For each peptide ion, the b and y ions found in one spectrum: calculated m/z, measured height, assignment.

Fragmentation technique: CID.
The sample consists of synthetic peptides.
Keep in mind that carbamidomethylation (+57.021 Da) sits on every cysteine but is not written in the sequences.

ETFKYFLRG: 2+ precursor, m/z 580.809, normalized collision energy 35
231.098 40 b2
232.140 40 y2
246.650 10 y4^2
328.182 20 y5^2
345.224 110 y3
378.166 20 b3
392.229 90 y6^2
465.242 20 b7^2
465.763 310 y7^2
492.293 519 y4
506.261 40 b4
516.287 190 y8^2
543.293 120 b8^2
655.356 999 y5
669.324 50 b5
783.451 210 y6
816.393 20 b6
929.477 10 b7
930.520 90 y7

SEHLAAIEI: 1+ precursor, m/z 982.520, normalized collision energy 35
354.141 50 b3
467.225 80 b4
538.262 160 b5
609.299 549 b6
629.387 20 y6
722.383 999 b7
766.446 90 y7
851.426 689 b8

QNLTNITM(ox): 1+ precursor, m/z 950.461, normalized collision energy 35
267.101 45 y2
380.185 91 y3
457.241 91 b4
494.228 272 y4
571.283 182 b5
595.276 363 y5
684.367 999 b6
708.360 272 y6
785.415 818 b7
822.403 45 y7

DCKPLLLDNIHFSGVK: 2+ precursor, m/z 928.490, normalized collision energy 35
276.065 30 b2
390.235 40 y4
404.160 20 b3
537.303 70 y5
565.304 20 y10^2
614.297 10 b5
674.362 110 y6
726.914 60 y13^2
727.381 110 b6
733.877 10 b12^2
787.446 30 y7
790.962 210 y14^2
805.903 30 b14^2
840.465 70 b7
855.438 150 b15^2
870.977 999 y15^2
901.489 210 y8
955.492 90 b8
1016.516 200 y9
1129.600 280 y10
1182.619 30 b10
1242.684 120 y11
1319.678 50 b11
1355.768 30 y12
1452.821 589 y13
1466.746 40 b12
1553.778 10 b13

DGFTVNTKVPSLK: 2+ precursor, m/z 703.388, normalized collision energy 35
260.197 50 y2
320.124 70 b3
347.229 70 y3
386.750 30 y7^2
421.172 110 b4
443.771 70 y8^2
444.282 999 y4
493.306 100 y9^2
520.240 40 b5
543.350 549 y5
573.793 20 b11^2
617.364 200 y11^2
630.335 30 b12^2
634.283 30 b6
645.874 799 y12^2
671.445 250 y6
735.331 70 b7
772.493 260 y7
863.426 80 b8
886.536 809 y8
962.494 789 b9
985.604 280 y9
1059.547 30 b10
1086.652 180 y10
1146.579 60 b11
1259.663 110 b12

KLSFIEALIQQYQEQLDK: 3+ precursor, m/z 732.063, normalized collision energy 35
242.186 50 b2
262.140 250 y2
329.218 20 b3
375.224 300 y3
380.695 40 y6^2
395.229 30 b7^2
451.771 140 b8^2
462.227 190 y7^2
476.287 80 b4
503.282 300 y4
508.313 240 b9^2
526.256 220 y8^2
572.342 350 b10^2
589.371 250 b5
590.286 769 y9^2
632.325 549 y5
636.372 699 b11^2
646.828 310 y10^2
703.370 250 y11^2
718.413 819 b6
760.384 779 y6
781.932 350 b13^2
789.451 380 b7
803.410 100 y13^2
846.454 360 b14^2
859.952 30 y14^2
902.535 969 b8
910.483 420 b15^2
923.447 999 y7
933.486 10 y15^2
967.025 689 b16^2
977.002 30 y16^2
1015.619 799 b9
1024.539 939 b17^2
1033.544 80 y17^2
1051.505 739 y8
1143.677 240 b10
1179.564 480 y9
1271.736 90 b11
1292.648 60 y10
1434.799 30 b12

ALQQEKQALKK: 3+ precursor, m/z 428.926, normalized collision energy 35
147.113 20 y1
185.128 150 b2
313.187 30 b3
349.695 30 b6^2
358.245 80 y6^2
388.292 50 y3
413.725 40 b7^2
422.766 140 y7^2
441.246 20 b4
449.243 20 b8^2
459.329 70 y4
486.795 170 y8^2
550.825 999 y9^2
569.833 20 b10^2
570.288 40 b5
587.388 50 y5
607.367 200 y10^2
698.383 20 b6
1010.563 10 b9

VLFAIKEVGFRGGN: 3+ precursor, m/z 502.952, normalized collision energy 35
213.160 120 b2
304.151 20 y6^2
353.685 20 y7^2
360.228 20 b3
401.247 10 b7^2
403.205 10 y4
418.206 10 y8^2
431.265 20 b4
450.781 40 b8^2
479.292 20 b9^2
482.254 20 y9^2
538.796 90 y10^2
544.349 20 b5
550.273 40 y5
552.826 20 b10^2
574.315 100 y11^2
607.295 270 y6
630.877 30 b11^2
647.849 999 y12^2
687.898 30 b13^2
704.391 40 y13^2
706.363 10 y7
801.487 40 b7